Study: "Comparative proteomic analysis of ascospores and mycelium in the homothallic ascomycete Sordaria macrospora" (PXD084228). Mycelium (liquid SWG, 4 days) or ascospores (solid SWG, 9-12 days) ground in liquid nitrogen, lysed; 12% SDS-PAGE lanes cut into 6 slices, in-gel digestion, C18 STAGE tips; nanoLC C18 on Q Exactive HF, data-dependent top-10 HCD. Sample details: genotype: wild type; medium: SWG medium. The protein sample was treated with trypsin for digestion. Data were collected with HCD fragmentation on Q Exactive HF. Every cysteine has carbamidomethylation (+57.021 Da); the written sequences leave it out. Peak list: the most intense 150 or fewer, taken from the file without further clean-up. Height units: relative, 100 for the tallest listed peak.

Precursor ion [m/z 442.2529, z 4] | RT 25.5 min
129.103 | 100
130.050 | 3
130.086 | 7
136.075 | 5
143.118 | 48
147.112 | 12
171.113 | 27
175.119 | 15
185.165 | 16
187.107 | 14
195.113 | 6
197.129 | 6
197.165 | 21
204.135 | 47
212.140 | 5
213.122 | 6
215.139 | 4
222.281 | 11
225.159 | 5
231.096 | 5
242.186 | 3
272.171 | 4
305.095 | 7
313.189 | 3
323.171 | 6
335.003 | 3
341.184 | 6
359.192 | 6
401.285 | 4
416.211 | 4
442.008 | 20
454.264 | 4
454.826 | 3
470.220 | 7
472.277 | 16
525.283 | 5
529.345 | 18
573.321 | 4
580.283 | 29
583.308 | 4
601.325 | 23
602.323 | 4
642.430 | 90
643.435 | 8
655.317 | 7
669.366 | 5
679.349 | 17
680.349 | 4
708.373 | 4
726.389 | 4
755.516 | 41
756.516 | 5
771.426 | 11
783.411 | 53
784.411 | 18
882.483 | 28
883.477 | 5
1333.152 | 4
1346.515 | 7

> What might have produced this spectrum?
KTEIEIGIVGGPRPDGK
Confidence: 0.99

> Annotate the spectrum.
129.103 y1-18, 130.086 y1-17, 147.112 y1, 187.107 y2-17, 204.135 y2, 212.140 b2-18, 213.122 b2-17, 341.184 b3-18, 359.192 b3, 416.211 y4, 454.264 b4-18, 472.277 b4, 573.321 a5, 583.308 b5-18, 601.325 b5, 602.323 b5 13C, 669.366 y6, 708.373 y7-18, 726.389 y7, 771.426 b7, 783.411 y8, 784.411 y8 13C, 882.483 y9

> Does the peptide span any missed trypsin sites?
After K1; 1 in total.

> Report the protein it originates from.
Proteasome alpha-type subunits domain-containing protein (SMACR_05500, A0A8S9A1W0), residues 212 to 228.

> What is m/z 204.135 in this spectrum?
m/z 204.135 represents y2, namely the last 2 residues (GK), charge 1+.